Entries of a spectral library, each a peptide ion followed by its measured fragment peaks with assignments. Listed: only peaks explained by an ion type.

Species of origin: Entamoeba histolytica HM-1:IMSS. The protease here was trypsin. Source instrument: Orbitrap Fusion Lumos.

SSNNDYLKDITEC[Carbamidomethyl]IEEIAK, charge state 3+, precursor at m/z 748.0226
175.071	434 = b2
201.123	486 = y2-NH3
218.150	604 = y2
589.319	743 = y5
702.403	527 = y6
862.433	999 = y7
1037.451	579 = b9
1092.523	911 = y9
1320.635	469 = y11
Confidence in the match: secure

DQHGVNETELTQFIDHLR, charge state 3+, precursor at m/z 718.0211
175.119	323 = y1
197.128	171 = internal LT-H2O
215.139	200 = internal LT
230.113	156 = internal TQ
244.093	140 = b2
288.203	145 = y2
381.151	175 = b3
425.262	559 = y3
432.186	149 = b8-H2O 2+
438.173	110 = b4
456.243	184 = y7-NH3 2+
496.707	114 = b9-H2O 2+
505.713	121 = b9 2+
515.279	134 = y8 2+
537.242	224 = b5
540.288	479 = y4
651.281	137 = b6
653.372	548 = y5
780.326	231 = b7
800.441	999 = y6
863.357	149 = b8-H2O
911.479	253 = y7-NH3
928.500	491 = y7
992.407	184 = b9-H2O
1010.416	620 = b9
1029.546	722 = y8
1123.499	191 = b10
1142.631	189 = y9
1206.537	112 = b11-H2O
Confidence in the match: secure

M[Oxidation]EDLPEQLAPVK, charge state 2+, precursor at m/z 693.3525
147.113	202 = y1
169.133	60 = internal PV-CO
197.128	82 = internal PV
213.087	59 = b2-CH4SO
227.102	68 = internal PE
249.090	190 = a2
259.075	113 = b2-H2O
277.085	360 = b2
328.114	134 = b3-CH4SO
343.234	462 = y3
355.161	166 = internal PEQ
374.101	56 = b3-H2O
392.112	716 = b3
414.271	213 = y4
441.201	51 = b4-CH4SO
441.258	83 = y8 2+
468.246	100 = internal LPEQ
477.201	76 = a4
505.197	86 = b4
527.355	61 = y5
539.283	181 = internal PEQLA
655.413	56 = y6
661.354	63 = prec-CH4SO 2+
784.455	57 = y7
881.508	999 = y8
994.592	137 = y9
1109.620	208 = y10
1238.667	41 = y11
Confidence in the match: secure

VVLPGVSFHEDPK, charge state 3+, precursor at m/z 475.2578
155.081	150 = internal PG
171.149	665 = a2
199.144	542 = b2
226.155	160 = y2-H2O
244.166	999 = y2
254.150	52 = internal PGV
341.182	25 = y3-H2O
382.135	108 = internal HED
529.205	47 = internal FHED
556.772	108 = y10 2+
754.354	35 = y6-H2O
859.393	99 = y7
958.462	30 = y8
1015.481	103 = y9
1112.535	42 = y10
Confidence in the match: secure